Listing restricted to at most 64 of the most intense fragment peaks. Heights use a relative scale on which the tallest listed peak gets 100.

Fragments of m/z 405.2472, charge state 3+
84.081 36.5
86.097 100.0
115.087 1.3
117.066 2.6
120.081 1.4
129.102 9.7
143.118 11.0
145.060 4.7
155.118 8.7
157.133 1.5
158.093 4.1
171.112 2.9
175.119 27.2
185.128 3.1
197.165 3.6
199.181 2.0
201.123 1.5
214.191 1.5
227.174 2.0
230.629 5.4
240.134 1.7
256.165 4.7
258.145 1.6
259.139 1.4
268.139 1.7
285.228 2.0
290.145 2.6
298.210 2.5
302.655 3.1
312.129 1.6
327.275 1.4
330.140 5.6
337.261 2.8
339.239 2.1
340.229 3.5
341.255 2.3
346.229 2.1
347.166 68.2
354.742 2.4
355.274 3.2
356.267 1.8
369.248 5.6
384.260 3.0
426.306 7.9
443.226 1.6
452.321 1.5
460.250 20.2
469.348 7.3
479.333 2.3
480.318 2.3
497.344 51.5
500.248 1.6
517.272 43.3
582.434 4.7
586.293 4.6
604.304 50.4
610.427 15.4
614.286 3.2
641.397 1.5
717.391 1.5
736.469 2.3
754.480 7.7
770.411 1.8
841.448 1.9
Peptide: KLLAALSGLGDR, probability 99%
Modifications: none
Molecular formula: C53H96N16O16
Error: +0.6 ppm
Explained intensity: 92%
Cleavages seen: 9 of 11
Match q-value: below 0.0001
Peak annotations:
175.119  y1
290.145  y2
347.166  y3
460.250  y4
230.629  y4^2+
517.272  y5
259.139  y5^2+
604.304  y6
302.655  y6^2+
717.391  y7
355.274  b3
426.306  b4
497.344  b5
610.427  b6
754.480  b8
158.093  y1-NH3
330.140  y3-NH3
443.226  y4-NH3
500.248  y5-NH3
586.293  y6-H2O
770.411  y8-H2O
841.448  y9-H2O
337.261  b3-H2O
479.333  b5-H2O
480.318  b5-NH3
340.229  b7-H2O^2+
736.469  b8-H2O
214.191  a2
327.275  a3
469.348  a5
582.434  a6
117.066  int(SG-CO)
143.118  int(GL-CO)
145.060  int(SG)
157.133  int(LA-CO)
171.112  int(GL)
185.128  int(LA)
199.181  int(LL-CO)
201.123  int(LS)
227.174  int(LL)
240.134  int(LSG-H2O)
256.165  int(LAA)
258.145  int(LSG)
298.210  int(LLA)
369.248  int(LLAA)
84.081  immonium K-NH3
86.097  immonium L/I

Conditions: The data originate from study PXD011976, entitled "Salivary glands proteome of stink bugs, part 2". Sample origin: Nezara viridula. The proteins were cleaved with trypsin. MS instrument: Q Exactive Plus.